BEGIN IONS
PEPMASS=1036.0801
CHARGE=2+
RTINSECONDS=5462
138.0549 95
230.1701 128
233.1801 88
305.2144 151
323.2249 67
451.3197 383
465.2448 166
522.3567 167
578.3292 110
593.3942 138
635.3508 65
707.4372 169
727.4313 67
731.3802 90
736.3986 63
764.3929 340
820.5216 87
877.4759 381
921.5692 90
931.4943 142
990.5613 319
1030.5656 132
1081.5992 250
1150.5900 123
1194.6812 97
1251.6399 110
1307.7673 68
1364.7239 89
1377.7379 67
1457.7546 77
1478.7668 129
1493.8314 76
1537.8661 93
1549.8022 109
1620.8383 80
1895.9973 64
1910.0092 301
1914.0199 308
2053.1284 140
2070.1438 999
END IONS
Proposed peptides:
1. [+304.2071]-C[+57.0215]LGELIC[+57.0215]TLNAAK[+304.2071] 0.99
Mass error: -0.3 ppm
Backbone bonds with an ion: 12 of 12
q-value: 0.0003
Peak annotations:
m/z 451.3197: y1 +K[+304.2071]
m/z 522.3567: y2 +A
m/z 593.3942: y3 +A
m/z 707.4372: y4 +N
m/z 820.5216: y5 +L
m/z 921.5692: y6 +T
m/z 1081.5992: y7 +C[+57.0215]
m/z 1194.6812: y8 +I
m/z 1307.7673: y9 +L
m/z 1493.8314: y11 +GE
m/z 465.2448: b1 +[+304.2071]-C[+57.0215]
m/z 578.3292: b2 +L
m/z 635.3508: b3 +G
m/z 764.3929: b4 +E
m/z 877.4759: b5 +L
m/z 990.5613: b6 +I
m/z 1150.5900: b7 +C[+57.0215]
m/z 1251.6399: b8 +T
m/z 1364.7239: b9 +L
m/z 1478.7668: b10 +N
m/z 1549.8022: b11 +A
m/z 1620.8383: b12 +A
m/z 736.3986: a4
m/z 305.2144: whole tag

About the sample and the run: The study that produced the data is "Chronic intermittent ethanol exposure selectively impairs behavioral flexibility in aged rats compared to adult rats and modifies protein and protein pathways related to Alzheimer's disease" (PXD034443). organism=Rattus norvegicus. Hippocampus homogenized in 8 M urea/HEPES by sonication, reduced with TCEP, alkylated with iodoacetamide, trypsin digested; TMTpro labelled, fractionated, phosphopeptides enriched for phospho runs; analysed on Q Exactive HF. Recorded for this sample: material: hippocampus; time: aged (70 weeks old at start); tmt mix: ethanol gavage and water gavage rats; fraction: 18. Cleavage enzyme: trypsin. The instrument in this experiment was Q Exactive HF.